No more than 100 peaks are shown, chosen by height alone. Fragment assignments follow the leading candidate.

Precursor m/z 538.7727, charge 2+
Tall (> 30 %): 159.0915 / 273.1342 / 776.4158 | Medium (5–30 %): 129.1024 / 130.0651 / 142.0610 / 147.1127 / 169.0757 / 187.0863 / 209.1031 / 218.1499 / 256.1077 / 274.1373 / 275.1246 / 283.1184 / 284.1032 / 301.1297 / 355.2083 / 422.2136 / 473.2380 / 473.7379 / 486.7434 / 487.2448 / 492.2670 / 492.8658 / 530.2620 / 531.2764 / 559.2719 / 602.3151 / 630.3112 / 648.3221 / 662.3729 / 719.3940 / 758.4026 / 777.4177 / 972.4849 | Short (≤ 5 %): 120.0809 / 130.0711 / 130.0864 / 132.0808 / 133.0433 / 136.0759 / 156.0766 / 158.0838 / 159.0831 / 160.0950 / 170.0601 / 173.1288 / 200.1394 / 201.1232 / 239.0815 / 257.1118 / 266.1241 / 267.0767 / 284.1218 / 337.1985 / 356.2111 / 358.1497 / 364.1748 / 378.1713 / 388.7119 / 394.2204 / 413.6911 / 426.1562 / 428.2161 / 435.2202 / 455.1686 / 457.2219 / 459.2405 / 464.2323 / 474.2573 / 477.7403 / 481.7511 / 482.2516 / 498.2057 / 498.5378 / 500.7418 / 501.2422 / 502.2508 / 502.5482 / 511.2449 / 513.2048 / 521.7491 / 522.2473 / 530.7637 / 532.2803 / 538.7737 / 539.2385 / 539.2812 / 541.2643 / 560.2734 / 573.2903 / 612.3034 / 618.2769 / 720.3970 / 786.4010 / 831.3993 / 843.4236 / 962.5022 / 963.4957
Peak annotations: 147.1127 -> y1 +K | 218.1499 -> y2 +A | 355.2083 -> y3 +H | 492.2670 -> y4 +H | 662.3729 -> y6 +GL | 719.3940 -> y7 +G | 776.4158 -> y8 +G | 388.7119 -> y8++ | 962.5022 -> y9 +W | 481.7511 -> y9++ | 301.1297 -> b2 +NW | 358.1497 -> b3 +G | 129.1024 -> y1-H2O | 130.0864 -> y1-NH3 | 200.1394 -> y2-H2O | 201.1232 -> y2-NH3 | 337.1985 -> y3-H2O | 474.2573 -> y4-H2O | 473.2380 -> y9-NH3++ | 283.1184 -> b2-H2O | 284.1032 -> b2-NH3 | 455.1686 -> b5-NH3 | 273.1342 -> a2 | 530.2620 -> p-NH3++ | 538.7737 -> p++ | 209.1031 -> int HA | 275.1246 -> int HH | 159.0915 -> imm. W | 160.0950 -> imm. W isotope | 274.1373 -> a2 isotope | 284.1218 -> b2-H2O isotope | 356.2111 -> y3 isotope | 473.7379 -> y9-NH3++ isotope | 482.2516 -> y9++ isotope | 530.7637 -> p-NH3++ isotope | 720.3970 -> y7 isotope | 777.4177 -> y8 isotope
Possible peptides:
1. NWGGGLHHAK (99%)
Calculated mass: 1075.5312 Da
Precursor error: -0.3 ppm
Explained intensity: 60%
Bond coverage: 8 of 9
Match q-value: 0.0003
Termini: one end was not made by the enzyme
Order taken from the database: G5-L6

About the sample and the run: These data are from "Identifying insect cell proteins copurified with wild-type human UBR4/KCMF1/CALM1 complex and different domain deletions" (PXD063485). Organism of origin: Trichoplusia ni. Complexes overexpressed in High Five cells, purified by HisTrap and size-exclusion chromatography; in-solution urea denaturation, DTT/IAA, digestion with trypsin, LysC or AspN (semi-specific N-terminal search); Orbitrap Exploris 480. Experimental condition: strain: High Five cells; material: purified recombinant human UBR4/KCMF1/CALM1 complex with copurified insect proteins; extract: HisTrap affinity and size-exclusion purification. The sample was digested using trypsin. These are HCD spectra acquired on Orbitrap Exploris 480.